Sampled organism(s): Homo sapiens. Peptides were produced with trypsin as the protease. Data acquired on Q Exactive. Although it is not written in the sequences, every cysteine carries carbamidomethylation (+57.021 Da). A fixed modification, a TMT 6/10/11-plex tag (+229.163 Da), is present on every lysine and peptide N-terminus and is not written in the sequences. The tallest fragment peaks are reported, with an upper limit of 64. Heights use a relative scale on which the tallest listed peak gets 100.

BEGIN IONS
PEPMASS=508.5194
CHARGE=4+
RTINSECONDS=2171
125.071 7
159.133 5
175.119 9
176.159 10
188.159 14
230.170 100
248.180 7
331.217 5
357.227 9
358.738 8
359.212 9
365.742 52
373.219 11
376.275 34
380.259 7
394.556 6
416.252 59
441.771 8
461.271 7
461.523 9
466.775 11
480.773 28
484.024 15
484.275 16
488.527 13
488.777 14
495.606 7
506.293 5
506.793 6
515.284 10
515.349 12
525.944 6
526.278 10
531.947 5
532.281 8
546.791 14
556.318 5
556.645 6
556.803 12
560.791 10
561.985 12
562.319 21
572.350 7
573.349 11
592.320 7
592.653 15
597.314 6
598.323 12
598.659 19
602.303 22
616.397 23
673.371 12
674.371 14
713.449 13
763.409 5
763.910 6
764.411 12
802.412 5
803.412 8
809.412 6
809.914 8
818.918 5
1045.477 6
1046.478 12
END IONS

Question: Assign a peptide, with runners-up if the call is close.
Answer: EKDECT[+79.9663]PTRK - secure

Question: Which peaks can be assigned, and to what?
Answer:
230.170	cleaved tag
331.217	a1
357.227	y4-NH3^2
358.738	b2^2
359.212	b1
365.742	y4^2
376.275	y1
416.252	b3^2
480.773	b4^2
484.024	precursor-H3PO4^4
484.275	precursor-H3PO4^4+i
515.349	y2-NH3
560.791	b5^2
602.303	b6-H3PO4^2
616.397	y3-NH3
713.449	y4-NH3